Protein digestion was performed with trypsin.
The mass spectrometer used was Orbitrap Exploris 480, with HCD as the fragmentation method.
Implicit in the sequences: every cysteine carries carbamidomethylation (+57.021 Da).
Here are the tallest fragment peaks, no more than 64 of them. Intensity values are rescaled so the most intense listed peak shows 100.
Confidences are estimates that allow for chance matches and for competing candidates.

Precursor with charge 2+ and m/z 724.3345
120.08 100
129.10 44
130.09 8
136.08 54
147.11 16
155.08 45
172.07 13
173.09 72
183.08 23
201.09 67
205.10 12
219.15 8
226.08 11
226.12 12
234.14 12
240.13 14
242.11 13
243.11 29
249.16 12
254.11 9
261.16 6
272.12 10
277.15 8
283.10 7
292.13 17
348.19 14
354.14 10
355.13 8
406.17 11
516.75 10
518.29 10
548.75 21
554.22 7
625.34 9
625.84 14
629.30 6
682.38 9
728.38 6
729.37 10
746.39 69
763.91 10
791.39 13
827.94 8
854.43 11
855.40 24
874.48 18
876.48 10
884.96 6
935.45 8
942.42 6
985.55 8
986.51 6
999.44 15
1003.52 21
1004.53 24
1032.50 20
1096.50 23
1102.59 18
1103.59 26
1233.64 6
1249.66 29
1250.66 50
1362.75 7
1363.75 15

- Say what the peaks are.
  120.08 immonium F, 129.10 y1-H2O, 855.40 y7, 1096.50 y10, 548.75 y10^2+, 1032.50 y10-CH4SO, 147.11 y1, 999.44 y9, 791.39 y7-CH4SO, 205.10 b2, 516.75 y10-CH4SO^2+, 130.09 y1-NH3, 935.45 y9-CH4SO, 629.30 y5, 942.42 y8

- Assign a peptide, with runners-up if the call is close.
  1) FGFPGSPESTFM[Oxidation]K (prob. 0.99)